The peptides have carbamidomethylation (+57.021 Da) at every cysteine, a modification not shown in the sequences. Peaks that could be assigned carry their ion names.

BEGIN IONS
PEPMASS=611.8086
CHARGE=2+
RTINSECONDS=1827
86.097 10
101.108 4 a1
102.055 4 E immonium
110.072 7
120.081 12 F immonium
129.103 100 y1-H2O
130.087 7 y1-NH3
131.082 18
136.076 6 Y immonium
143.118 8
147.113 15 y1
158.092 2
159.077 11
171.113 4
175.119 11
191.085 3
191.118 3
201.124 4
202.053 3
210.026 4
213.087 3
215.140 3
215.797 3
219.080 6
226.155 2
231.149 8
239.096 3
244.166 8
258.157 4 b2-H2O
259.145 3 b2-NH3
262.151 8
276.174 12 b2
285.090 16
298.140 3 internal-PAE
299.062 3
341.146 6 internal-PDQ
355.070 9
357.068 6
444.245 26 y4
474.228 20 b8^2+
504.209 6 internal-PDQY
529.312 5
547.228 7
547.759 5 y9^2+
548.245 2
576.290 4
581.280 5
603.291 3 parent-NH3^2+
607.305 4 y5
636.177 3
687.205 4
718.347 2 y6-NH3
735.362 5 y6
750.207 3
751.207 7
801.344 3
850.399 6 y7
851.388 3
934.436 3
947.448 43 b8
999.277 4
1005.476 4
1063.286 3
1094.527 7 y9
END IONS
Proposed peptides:
- KFPDQYPAEK - 0.99
Chemical formula: C57H83N13O17
Bond coverage: 8 of 9
Source protein: TLDc domain-containing protein (Esi_0010_0088, D8LBZ9)
Residues: 111-120
Organism: Ectocarpus siliculosus
Observed mass: 1221.603 Da
Order not shown by the fragments: P7-A8

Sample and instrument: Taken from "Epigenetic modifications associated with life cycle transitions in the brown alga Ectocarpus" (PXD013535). Taxonomy: Ectocarpus siliculosus. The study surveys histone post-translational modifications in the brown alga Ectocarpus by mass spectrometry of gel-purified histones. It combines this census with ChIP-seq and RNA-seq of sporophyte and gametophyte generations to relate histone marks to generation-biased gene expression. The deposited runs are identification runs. Recorded for this sample: strain: Ec32; material: histones from isolated nuclei; extract: acid-extracted histones, SDS-PAGE gel band, protease digest. Protease: trypsin. MS2 spectra: HCD, acquired on Q Exactive HF-X.